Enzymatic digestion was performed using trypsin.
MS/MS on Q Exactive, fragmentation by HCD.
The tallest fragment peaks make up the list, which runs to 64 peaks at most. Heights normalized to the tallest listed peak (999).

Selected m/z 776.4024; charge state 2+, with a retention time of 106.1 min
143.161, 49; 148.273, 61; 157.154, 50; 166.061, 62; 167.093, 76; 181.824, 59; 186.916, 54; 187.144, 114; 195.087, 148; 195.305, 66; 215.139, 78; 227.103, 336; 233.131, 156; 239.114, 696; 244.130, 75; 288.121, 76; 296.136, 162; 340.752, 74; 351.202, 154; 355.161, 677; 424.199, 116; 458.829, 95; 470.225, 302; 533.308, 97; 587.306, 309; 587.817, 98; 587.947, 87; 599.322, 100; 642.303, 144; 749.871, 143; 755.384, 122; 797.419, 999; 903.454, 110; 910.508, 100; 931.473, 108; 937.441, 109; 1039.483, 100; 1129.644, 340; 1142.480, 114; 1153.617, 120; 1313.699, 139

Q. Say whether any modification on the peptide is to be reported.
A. No modifications to list.

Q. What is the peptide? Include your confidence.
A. THGQFAIPTTFGFK (99%)

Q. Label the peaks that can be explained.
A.
239.114 → b2
296.136 → b3
351.202 → y3
424.199 → b4
599.322 → y5
642.303 → b6
755.384 → b7
797.419 → y7
910.508 → y8
1313.699 → y12

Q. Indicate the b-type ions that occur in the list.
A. b2, b3, b4, b6 and b7.

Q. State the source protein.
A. Adenylosuccinate lyase (MMINT_10940, R9T6S6, Methanomassiliicoccus intestinalis), residues 148 to 161; number of other genes with the same peptide: 1.

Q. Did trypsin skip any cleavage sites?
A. Zero.